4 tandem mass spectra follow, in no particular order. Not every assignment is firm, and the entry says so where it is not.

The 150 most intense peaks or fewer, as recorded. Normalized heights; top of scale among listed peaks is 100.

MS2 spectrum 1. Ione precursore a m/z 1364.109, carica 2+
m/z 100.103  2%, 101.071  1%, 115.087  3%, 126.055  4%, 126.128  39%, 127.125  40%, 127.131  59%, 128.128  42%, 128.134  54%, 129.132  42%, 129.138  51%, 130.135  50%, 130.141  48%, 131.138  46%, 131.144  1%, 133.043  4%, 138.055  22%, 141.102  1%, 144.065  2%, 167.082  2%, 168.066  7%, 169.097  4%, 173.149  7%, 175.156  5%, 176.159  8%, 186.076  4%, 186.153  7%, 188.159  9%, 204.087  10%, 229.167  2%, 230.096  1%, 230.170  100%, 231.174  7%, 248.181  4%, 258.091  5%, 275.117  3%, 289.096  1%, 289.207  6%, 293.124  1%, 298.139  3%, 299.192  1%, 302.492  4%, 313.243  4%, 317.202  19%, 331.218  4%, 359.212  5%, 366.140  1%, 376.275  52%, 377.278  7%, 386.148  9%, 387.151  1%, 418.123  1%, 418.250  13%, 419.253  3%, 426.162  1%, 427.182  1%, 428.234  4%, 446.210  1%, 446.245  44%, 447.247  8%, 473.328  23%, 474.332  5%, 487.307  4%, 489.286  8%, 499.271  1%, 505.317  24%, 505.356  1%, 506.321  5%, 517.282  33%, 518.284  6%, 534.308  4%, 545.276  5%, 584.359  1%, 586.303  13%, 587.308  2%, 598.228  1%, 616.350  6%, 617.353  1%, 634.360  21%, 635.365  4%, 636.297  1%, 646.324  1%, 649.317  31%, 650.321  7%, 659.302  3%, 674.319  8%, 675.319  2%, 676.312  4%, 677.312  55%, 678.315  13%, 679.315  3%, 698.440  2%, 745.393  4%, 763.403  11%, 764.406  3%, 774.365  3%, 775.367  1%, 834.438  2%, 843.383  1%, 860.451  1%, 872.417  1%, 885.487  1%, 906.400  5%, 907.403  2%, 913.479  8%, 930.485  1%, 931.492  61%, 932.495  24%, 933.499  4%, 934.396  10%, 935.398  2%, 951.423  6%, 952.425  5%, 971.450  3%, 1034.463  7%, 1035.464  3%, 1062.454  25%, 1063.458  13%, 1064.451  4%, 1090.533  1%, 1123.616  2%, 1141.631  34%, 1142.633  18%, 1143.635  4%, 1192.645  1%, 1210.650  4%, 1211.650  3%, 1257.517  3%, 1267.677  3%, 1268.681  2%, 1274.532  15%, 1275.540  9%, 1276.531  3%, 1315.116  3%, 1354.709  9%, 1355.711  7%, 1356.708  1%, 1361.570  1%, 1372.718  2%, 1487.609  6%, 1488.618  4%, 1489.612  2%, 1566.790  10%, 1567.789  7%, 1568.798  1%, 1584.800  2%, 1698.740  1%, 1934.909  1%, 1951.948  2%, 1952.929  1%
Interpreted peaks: {"376.275": "y1 +K[TMT6plex]", "505.317": "y2 +E", "634.360": "y3 +E", "763.403": "y4 +E", "834.438": "y5 +A", "931.492": "y6 +P", "1141.631": "y8 +PL", "317.202": "b1 +[TMT6plex]-S", "446.245": "b2 +E", "517.282": "b3 +A", "677.312": "b4 +C[Carbamidomethyl]", "774.365": "b5 +P", "934.396": "b6 +C[Carbamidomethyl]", "1062.454": "b7 +Q", "1274.532": "b9 +PD", "1361.570": "b10 +S", "487.307": "y2-H2O", "616.350": "y3-H2O", "745.393": "y4-H2O", "913.479": "y6-H2O", "1123.616": "y8-H2O", "1210.650": "y9-H3PO4", "1267.677": "y10-H3PO4", "674.319": "y10-H2O++", "1354.709": "y11-H3PO4", "1566.790": "y13-H3PO4", "428.234": "b2-H2O", "499.271": "b3-H2O", "659.302": "b4-H2O", "1257.517": "b9-NH3", "1487.609": "b12-H3PO4", "289.207": "a1", "418.250": "a2", "489.286": "a3", "649.317": "a4", "906.400": "a6", "1034.463": "a7", "141.102": "int PA-CO", "169.097": "int PA", "230.096": "int C[Carbamidomethyl]P-CO", "258.091": "int C[Carbamidomethyl]P", "289.096": "int C[Carbamidomethyl]Q", "298.139": "int PAE", "386.148": "int PC[Carbamidomethyl]Q", "418.123": "int C[Carbamidomethyl]PC[Carbamidomethyl]", "427.182": "int PAEE", "598.228": "int PC[Carbamidomethyl]QPD", "101.071": "imm Q", "133.043": "imm C(cam)", "230.170": "cleaved tag", "126.128": "reporter", "127.125": "reporter", "127.131": "reporter", "128.128": "reporter", "128.134": "reporter", "129.132": "reporter", "129.138": "reporter", "130.135": "reporter", "130.141": "reporter", "131.138": "reporter", "131.144": "reporter", "231.174": "cleaved tag M+1", "377.278": "y1 M+1", "387.151": "int PC[Carbamidomethyl]Q M+1", "419.253": "a2 M+1", "447.247": "b2 M+1", "506.321": "y2 M+1", "518.284": "b3 M+1", "617.353": "y3-H2O M+1", "635.365": "y3 M+1", "650.321": "a4 M+1", "678.315": "b4 M+1", "679.315": "b4 M+2", "764.406": "y4 M+1", "775.367": "b5 M+1", "907.403": "a6 M+1", "932.495": "y6 M+1", "933.499": "y6 M+2", "935.398": "b6 M+1", "1035.464": "a7 M+1", "1063.458": "b7 M+1", "1064.451": "b7 M+2", "1142.633": "y8 M+1", "1143.635": "y8 M+2", "1211.650": "y9-H3PO4 M+1", "1268.681": "y10-H3PO4 M+1", "1275.540": "b9 M+1", "1276.531": "b9 M+2", "1355.711": "y11-H3PO4 M+1", "1356.708": "y11-H3PO4 M+2", "1488.618": "b12-H3PO4 M+1", "1489.612": "b12-H3PO4 M+2", "1567.789": "y13-H3PO4 M+1", "1568.798": "y13-H3PO4 M+2"}
Matches:
  [TMT6plex]-SEAC[Carbamidomethyl]PC[Carbamidomethyl]QPDSGS[Phospho]PLPAEEEK[TMT6plex] at M+1	0.99
Modified residues: a TMT 6/10/11-plex tag on the N-terminus, carbamidomethylation on C4, carbamidomethylation on C6, phosphorylation on S12 and a TMT 6/10/11-plex tag on K20
Cleavages seen: 16 of 19
Organism: Homo sapiens

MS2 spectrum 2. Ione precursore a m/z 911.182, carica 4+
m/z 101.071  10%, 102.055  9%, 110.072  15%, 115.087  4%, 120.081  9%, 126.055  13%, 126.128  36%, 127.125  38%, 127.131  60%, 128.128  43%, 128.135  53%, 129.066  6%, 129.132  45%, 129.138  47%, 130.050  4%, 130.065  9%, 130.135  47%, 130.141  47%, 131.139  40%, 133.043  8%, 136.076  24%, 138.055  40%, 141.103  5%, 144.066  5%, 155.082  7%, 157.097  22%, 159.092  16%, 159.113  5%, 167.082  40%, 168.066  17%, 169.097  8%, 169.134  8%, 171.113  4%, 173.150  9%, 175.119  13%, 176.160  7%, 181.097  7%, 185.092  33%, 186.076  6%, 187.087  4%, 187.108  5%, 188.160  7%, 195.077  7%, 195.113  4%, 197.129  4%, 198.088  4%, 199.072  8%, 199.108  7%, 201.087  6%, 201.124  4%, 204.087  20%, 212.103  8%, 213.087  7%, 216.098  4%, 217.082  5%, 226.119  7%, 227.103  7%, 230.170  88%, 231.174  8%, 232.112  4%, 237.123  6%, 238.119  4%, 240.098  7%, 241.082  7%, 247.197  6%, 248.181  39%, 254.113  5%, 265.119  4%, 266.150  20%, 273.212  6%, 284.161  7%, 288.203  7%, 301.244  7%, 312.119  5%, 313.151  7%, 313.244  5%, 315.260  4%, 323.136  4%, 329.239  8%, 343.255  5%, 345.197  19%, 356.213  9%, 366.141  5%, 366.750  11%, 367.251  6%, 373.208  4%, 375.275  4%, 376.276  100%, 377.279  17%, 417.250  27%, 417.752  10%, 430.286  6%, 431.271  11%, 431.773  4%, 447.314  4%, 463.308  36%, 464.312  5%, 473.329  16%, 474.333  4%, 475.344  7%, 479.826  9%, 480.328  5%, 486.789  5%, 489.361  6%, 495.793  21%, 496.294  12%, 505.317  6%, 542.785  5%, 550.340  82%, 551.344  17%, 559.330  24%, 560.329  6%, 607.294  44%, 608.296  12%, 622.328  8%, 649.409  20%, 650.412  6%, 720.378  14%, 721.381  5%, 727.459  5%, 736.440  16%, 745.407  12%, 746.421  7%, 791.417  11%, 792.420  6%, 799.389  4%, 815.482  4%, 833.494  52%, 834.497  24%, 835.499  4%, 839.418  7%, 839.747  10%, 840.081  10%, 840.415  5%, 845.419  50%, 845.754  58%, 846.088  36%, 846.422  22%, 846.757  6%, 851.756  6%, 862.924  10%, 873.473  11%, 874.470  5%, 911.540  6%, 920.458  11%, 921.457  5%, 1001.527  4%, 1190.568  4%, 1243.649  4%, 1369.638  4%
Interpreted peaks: none made
Matches: unidentified

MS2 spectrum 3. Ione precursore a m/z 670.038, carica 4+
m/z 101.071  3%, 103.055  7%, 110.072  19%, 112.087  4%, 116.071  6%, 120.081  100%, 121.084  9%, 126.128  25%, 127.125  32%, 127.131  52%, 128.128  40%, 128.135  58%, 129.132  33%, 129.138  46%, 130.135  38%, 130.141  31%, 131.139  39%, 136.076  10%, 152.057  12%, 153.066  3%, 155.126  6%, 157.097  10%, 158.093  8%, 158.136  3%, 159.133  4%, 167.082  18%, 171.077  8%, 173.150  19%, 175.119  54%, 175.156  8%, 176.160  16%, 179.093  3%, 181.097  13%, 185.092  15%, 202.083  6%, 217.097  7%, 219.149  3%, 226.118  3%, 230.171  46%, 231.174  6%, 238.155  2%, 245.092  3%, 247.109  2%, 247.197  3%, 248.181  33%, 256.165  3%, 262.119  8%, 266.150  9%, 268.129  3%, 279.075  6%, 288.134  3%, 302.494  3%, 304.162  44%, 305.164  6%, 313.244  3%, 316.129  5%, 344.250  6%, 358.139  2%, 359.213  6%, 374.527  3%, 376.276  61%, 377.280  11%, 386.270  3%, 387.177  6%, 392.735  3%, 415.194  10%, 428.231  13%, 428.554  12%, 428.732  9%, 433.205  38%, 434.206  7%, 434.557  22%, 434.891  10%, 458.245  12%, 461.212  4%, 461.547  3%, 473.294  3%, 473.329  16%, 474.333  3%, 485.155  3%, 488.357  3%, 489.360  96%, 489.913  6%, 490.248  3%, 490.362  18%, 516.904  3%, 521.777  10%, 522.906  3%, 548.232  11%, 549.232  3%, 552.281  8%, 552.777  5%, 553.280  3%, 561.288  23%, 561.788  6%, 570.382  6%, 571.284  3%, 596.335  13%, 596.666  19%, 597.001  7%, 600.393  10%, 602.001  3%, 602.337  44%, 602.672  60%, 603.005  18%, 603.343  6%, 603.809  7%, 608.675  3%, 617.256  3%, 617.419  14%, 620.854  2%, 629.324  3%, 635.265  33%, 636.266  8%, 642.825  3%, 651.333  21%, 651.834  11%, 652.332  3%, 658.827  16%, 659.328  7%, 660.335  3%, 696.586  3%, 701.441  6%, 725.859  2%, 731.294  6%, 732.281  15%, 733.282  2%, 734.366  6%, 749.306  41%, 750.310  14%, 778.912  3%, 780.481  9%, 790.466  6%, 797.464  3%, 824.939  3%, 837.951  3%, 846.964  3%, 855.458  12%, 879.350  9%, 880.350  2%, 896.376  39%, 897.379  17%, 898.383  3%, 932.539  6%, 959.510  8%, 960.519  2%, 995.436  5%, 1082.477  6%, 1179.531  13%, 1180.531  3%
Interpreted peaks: {"175.119": "y1 +R", "304.162": "y2 +E", "433.205": "y3 +E", "548.232": "y4 +D", "635.265": "y5 +S", "749.306": "y6 +N", "896.376": "y7 +F", "995.436": "y8 +V", "1082.477": "y9 +S", "1179.531": "y10 +P", "359.213": "b1 +[TMT6plex]-E", "458.245": "b5++", "158.093": "y1-NH3", "415.194": "y3-H2O", "617.256": "y5-H2O", "731.294": "y6-H2O", "732.281": "y6-NH3", "879.350": "y7-NH3", "561.288": "b7-H3PO4++", "110.072": "imm H", "112.087": "imm R-NH3", "120.081": "imm F", "230.171": "cleaved tag", "126.128": "reporter", "127.125": "reporter", "127.131": "reporter", "128.128": "reporter", "128.135": "reporter", "129.132": "reporter", "129.138": "reporter", "130.135": "reporter", "130.141": "reporter", "131.139": "reporter", "121.084": "imm F M+1", "231.174": "cleaved tag M+1", "305.164": "y2 M+1", "434.206": "y3 M+1", "549.232": "y4 M+1", "561.788": "b7-H3PO4++ M+1", "636.266": "y5 M+1", "733.282": "y6-NH3 M+1", "750.310": "y6 M+1", "880.350": "y7-NH3 M+1", "897.379": "y7 M+1", "898.383": "y7 M+2", "1180.531": "y10 M+1"}
Matches:
  [TMT6plex]-ERERDHS[Phospho]PT[Phospho]PSVFNSDEER at M+1	0.98
Modified residues: a TMT 6/10/11-plex tag on the N-terminus, phosphorylation on S7 and phosphorylation on T9
Cleavages seen: 12 of 18
Organism: Homo sapiens

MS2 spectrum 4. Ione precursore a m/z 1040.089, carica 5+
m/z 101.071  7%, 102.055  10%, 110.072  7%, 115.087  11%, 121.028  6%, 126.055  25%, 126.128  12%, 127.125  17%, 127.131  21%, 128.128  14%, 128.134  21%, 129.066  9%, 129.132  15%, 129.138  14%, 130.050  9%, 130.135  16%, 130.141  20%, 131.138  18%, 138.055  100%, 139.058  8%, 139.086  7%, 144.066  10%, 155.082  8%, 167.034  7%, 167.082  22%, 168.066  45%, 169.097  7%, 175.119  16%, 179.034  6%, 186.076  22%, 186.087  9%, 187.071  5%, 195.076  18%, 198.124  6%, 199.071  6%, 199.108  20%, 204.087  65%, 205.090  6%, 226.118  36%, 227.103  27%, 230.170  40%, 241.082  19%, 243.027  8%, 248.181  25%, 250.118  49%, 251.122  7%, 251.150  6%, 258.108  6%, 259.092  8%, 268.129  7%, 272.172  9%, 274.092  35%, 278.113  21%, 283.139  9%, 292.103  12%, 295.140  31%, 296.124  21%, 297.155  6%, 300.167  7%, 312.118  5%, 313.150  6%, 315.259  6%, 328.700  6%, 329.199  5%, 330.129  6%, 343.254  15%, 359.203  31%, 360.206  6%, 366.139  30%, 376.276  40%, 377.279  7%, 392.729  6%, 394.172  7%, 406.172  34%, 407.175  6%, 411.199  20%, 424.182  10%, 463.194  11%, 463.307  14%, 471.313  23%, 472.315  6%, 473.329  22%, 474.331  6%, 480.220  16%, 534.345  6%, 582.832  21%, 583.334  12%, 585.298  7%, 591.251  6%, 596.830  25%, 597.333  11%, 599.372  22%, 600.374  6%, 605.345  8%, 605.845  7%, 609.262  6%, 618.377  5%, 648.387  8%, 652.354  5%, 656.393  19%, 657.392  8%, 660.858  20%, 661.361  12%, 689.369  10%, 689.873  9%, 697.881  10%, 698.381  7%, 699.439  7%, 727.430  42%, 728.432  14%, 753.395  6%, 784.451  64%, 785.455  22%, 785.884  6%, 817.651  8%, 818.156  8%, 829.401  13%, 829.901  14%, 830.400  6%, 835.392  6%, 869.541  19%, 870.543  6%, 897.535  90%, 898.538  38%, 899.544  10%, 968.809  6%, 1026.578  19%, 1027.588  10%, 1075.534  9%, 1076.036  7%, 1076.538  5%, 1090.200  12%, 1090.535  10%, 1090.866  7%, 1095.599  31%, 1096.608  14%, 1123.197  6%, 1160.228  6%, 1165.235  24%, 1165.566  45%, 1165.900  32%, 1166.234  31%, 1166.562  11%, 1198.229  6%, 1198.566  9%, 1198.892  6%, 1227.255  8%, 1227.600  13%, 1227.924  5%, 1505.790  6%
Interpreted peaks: none made
Matches: no confident match

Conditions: The sample was taken from Homo sapiens. The study examines how estrogen signaling in breast cancer cells acts upstream and downstream of mTORC1 by comparing phosphoproteomes of cells treated with estrogen alone or with estrogen plus the mTOR inhibitor rapamycin. The samples were TMT-labelled and pooled, and each run holds all conditions mixed. Acquisition instrument: Q Exactive.